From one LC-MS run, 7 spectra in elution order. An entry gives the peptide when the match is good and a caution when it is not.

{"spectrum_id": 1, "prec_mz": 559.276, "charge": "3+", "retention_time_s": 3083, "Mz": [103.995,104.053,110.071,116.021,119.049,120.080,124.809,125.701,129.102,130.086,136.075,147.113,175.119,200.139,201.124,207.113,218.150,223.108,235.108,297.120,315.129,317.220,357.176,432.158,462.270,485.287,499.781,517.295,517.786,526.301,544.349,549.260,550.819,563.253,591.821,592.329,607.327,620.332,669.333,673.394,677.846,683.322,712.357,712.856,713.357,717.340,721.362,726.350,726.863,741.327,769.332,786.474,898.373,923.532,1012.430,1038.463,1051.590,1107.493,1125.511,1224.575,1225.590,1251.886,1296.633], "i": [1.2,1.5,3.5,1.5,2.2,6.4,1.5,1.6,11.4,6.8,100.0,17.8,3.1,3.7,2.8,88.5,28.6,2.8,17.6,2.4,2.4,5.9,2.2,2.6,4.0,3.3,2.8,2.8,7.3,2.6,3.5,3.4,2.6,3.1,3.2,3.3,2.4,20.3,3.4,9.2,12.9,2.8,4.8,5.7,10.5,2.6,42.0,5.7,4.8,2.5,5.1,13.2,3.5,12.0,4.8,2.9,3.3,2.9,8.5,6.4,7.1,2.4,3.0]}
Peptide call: AYSN(deam)GMQHLENLVAK [probable, 90%]
Marked peaks:
imm M 104.05
imm H 110.07
y1-H2O 129.10
y1-NH3 130.09
imm Y 136.08
y1 147.11
y2-H2O 200.14
y2-NH3 201.12
a2 207.11
y2 218.15
b2 235.11
y3 317.22
int(LEN) 357.18
int(N(deam)GMQ) 432.16
y8++ 462.27
y9-H2O++ 517.30
y9-NH3++ 517.79
y9++ 526.30
y5 544.35
y10++ 591.82
y11++ 620.33
y12-NH3++ 669.33
y6 673.39
y12++ 677.85
y13-H2O++ 712.36
y13-NH3++ 712.86
y13++ 721.36
y7 786.47
y8 923.53
y9 1051.59

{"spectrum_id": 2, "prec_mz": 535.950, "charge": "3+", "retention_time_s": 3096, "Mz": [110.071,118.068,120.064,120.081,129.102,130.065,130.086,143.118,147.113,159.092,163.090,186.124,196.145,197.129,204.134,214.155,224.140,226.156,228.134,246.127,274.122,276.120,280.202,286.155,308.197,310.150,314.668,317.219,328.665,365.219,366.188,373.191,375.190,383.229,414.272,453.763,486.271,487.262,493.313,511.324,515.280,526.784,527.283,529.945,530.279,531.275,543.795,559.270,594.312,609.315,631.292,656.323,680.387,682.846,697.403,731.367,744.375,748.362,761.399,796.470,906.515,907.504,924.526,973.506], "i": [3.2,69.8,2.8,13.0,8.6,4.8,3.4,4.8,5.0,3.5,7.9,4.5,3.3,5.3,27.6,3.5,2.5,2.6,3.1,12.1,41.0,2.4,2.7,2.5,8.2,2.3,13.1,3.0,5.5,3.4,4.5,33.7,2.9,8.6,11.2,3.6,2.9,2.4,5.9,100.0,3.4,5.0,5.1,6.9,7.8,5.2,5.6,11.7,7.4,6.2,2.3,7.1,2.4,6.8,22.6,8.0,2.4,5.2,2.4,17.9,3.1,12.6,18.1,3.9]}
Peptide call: QLFMELLHQRPGH [probable, 85%]
Peptide ends: one end was not made by the enzyme
Marked peaks:
imm H 110.07
imm F 120.08
a2 214.16
b2-H2O 224.14
y3 310.15
y6++ 366.19
precursor-H2O+++ 529.95
precursor-H2O+++ isotope 530.28
y9++ 543.80
y5 594.31
y10++ 609.32
b5-H2O 631.29
y11++ 682.85
y6 731.37
b6-H2O 744.38

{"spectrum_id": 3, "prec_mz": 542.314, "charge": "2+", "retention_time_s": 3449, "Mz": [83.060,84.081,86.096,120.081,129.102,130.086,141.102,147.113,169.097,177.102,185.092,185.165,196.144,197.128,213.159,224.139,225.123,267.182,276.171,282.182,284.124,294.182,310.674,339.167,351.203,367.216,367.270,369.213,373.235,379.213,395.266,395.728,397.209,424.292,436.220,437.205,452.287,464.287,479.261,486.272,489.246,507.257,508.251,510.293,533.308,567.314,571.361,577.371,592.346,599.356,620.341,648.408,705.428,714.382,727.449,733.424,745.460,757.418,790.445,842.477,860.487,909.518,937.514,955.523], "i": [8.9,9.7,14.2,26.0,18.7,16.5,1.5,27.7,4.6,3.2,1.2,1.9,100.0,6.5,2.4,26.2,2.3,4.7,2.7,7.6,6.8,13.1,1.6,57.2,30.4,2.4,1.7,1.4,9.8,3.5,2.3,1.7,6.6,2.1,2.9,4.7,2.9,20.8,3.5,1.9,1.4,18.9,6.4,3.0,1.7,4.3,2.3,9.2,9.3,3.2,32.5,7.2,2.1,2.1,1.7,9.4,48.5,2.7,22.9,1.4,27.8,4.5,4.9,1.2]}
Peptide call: QID(-h2o)PALLGFK [uncertain, 55%]
Marked peaks:
imm K-NH3 84.08
imm L/I 86.10
imm F 120.08
y1-H2O 129.10
y1-NH3 130.09
int(PA-CO) 141.10
y1 147.11
int(PA) 169.10
b2-H2O 224.14
b2-NH3 225.12
y2-H2O 276.17
int(PAL) 282.18
y2 294.18
b3 339.17
y3 351.20
y7++ 373.24
int(PALL) 395.27
b4 436.22
int(PALLG) 452.29
y4 464.29
a5 479.26
b5-H2O 489.25
b5 507.26
precursor-H2O++ 533.31
y5 577.37
a6 592.35
int(PALLGF) 599.36
b6 620.34
y6 648.41
a7 705.43
b7 733.42
y7 745.46
b8 790.45
y8 842.48
a9 909.52
b9 937.51

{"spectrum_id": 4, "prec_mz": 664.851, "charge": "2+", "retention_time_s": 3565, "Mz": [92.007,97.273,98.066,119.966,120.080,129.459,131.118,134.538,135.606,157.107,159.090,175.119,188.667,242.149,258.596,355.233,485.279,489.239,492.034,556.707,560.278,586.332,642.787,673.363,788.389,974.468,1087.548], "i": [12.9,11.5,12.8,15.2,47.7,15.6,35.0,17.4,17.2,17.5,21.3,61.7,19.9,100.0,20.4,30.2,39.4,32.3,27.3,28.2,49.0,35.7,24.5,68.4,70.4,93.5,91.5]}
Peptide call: LQIWDLAGQER [favoured, 75%]
Marked peaks:
y1-H2O 157.11
imm W 159.09
y1 175.12
b2 242.15
b3 355.23
y4 489.24
y5 560.28
y6 673.36
y7 788.39
y8 974.47
y9 1087.55

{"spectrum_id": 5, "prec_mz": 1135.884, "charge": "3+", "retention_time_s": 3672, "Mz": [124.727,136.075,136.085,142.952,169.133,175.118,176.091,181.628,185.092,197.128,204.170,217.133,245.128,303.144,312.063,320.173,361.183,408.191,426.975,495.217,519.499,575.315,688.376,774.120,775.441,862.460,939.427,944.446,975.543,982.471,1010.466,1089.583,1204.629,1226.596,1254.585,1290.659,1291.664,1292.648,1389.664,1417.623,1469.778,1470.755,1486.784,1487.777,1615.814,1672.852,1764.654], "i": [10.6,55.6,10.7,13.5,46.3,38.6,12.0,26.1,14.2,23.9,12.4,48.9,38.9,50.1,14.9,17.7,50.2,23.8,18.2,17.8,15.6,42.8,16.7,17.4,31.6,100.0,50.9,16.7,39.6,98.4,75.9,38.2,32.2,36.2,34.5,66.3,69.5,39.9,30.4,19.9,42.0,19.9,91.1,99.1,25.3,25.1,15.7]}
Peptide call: YRPSSAYNAPFYTTNGGAPVSN(deam)NISSLTIGER [uncertain, 55%]; else YRPSSAYNAPFYTTN(deam)GGAPVSNNISSLTIGER [outside chance, 30%]; else YRPSSAYNAPFYTTNGGAPVSNN(deam)ISSLTIGER [outside chance, 10%]
These differ only in where the modification sits.
Marked peaks (best match):
imm Y 136.08
int(PV-CO) 169.13
y1 175.12
int(PS) 185.09
int(PV) 197.13
int(PF-CO) 217.13
int(PF) 245.13
b2-NH3 303.14
b2 320.17
y3 361.18
int(PFY) 408.19
y5 575.32
y7 775.44
y8 862.46
b8 939.43
y9 975.54
a9 982.47
b9 1010.47
y10 1089.58
y11 1204.63
a11 1226.60
b11 1254.59
y12 1291.66
y14-H2O 1469.78
y14-NH3 1470.76
y14 1487.78
y16 1615.81
y17 1672.85

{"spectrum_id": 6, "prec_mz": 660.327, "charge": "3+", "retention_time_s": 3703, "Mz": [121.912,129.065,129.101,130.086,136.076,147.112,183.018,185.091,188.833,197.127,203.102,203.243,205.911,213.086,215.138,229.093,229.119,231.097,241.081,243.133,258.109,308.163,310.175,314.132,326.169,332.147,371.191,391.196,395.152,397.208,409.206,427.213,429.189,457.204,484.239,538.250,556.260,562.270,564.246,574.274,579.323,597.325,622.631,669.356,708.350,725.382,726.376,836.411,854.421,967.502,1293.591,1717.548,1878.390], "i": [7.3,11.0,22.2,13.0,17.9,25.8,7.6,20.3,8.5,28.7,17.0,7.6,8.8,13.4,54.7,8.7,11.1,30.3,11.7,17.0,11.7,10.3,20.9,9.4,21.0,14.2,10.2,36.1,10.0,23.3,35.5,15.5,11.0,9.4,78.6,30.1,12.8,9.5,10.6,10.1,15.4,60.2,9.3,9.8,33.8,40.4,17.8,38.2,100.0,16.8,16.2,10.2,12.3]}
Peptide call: ELT(-h2o)TEIDNNIEQISSYK [uncertain, 60%]; else ELTT(-h2o)EIDNNIEQISSYK [outside chance, 25%]
These differ only in where the modification sits.
Marked peaks (best match):
y1-H2O 129.10
y1-NH3 130.09
imm Y 136.08
y1 147.11
int(T(-h2o)T) 185.09
int(LT(-h2o)) 197.13
int(TE-CO) 203.10
int(TE-H2O) 213.09
a2 215.14
int(NN) 229.09
int(ID) 229.12
int(TE) 231.10
b2 243.13
int(EQ) 258.11
b3-H2O 308.16
y2 310.18
int(T(-h2o)TE) 314.13
b3 326.17
int(IEQ) 371.19
y3 397.21
b4-H2O 409.21
b4 427.21
int(IDNN) 457.20
y4 484.24
b5-H2O 538.25
b5 556.26
y5 597.33
y6-NH3 708.35
y6 725.38
y7-H2O 836.41
y7 854.42
y8 967.50
y11-NH3 1293.59

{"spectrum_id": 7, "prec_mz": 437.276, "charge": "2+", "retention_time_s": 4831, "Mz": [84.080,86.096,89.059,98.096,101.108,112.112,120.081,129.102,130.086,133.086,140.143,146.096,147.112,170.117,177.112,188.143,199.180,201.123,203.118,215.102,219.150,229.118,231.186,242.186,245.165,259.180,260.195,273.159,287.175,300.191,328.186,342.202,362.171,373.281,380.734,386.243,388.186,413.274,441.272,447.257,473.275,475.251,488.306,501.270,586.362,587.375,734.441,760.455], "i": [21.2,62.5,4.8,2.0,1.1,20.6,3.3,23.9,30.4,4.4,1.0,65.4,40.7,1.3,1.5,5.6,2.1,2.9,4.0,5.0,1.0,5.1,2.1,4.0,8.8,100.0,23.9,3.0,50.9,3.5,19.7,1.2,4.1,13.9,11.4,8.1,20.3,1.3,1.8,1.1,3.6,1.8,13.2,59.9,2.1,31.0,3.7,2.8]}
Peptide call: (+26)-LFVDILK [probable, 90%]
Marked peaks:
imm K-NH3 84.08
imm L/I 86.10
imm K 101.11
a1 112.11
imm F 120.08
y1-H2O 129.10
y1-NH3 130.09
y1 147.11
int(DI-CO) 201.12
int(VD) 215.10
int(DI) 229.12
y2-H2O 242.19
a2 259.18
y2 260.20
b2 287.18
int(VDI) 328.19
int(DIL) 342.20
int(FVD) 362.17
y3 373.28
b3 386.24
int(VDIL) 441.27
a4 473.28
int(FVDI) 475.25
y4 488.31
b4 501.27
y5 587.38
y6 734.44

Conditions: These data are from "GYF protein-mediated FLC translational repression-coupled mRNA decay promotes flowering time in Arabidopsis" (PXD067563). Derived from Arabidopsis thaliana. Conditions of this sample: material: seedlings; time: 1 week old; genotype: gyf-1 complemented with pGYF1-GYF1-GFP; treatment: GFP-Trap pull-down; extract: GFP-Trap immunoprecipitate, on-bead digest. Enzyme: trypsin. Fragmentation was carried out by HCD, with Orbitrap Eclipse as the instrument.